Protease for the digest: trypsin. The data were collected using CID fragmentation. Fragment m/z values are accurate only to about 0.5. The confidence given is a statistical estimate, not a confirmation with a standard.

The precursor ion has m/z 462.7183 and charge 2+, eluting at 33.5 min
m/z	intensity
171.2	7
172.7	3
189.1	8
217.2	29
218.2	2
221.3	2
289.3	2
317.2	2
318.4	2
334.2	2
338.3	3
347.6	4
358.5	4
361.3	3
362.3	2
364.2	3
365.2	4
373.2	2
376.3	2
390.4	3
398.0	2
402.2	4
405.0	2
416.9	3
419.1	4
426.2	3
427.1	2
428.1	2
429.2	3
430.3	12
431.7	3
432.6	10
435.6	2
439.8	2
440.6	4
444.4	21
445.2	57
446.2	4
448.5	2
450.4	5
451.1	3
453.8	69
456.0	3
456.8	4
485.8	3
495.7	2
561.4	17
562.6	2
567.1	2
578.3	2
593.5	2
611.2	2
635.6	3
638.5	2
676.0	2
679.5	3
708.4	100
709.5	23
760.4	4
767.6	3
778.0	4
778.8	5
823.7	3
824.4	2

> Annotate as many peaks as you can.
189.1 -> a2, 217.2 -> b2, 317.2 -> y3, 364.2 -> b3, 453.8 -> precursor-H2O^2, 561.4 -> y5, 679.5 -> b6, 708.4 -> y6, 709.5 -> y6 iso1, 760.4 -> b7-H2O

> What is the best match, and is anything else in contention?
TDFDEAVK
Posterior probability: 99%